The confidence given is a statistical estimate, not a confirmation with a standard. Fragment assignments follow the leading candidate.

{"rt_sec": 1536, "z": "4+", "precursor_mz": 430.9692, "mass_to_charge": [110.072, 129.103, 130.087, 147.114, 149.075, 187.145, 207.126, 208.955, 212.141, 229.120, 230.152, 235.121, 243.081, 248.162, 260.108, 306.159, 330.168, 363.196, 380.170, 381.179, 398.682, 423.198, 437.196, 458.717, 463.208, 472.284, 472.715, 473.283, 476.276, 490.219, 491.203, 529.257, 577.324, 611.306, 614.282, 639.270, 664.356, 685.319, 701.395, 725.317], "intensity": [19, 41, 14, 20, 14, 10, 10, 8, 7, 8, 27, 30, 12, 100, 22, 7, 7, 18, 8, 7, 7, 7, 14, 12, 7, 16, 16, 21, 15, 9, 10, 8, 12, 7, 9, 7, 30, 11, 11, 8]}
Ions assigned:
y1 147.11
y2 248.16
y4 476.28
y5 577.32
y6 664.36
b2 260.11
b6 639.27
b8++ 437.20
b9++ 472.72
b10++ 529.26
y1-H2O 129.10
y1-NH3 130.09
y2-H2O 230.15
b2-NH3 243.08
int. HP-CO 207.13
int. LD 229.12
int. HP 235.12
int. PHA 306.16
int. TLD 330.17
int. NAGH 380.17
H immonium 110.07
Top candidate: MQNAGHPHALSTLDTK
ID confidence: very high
Mods: none; Formula: C72H117N23O24S; Bond coverage: 9 of 15; From protein: LIM domain kinase 2 (LIMK2, P53671); Residues whose order the peaks leave open: M1-Q2, N3-H6, P7-H8, L13-D14

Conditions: Derived from Homo sapiens. How were the ions fragmented? By HCD.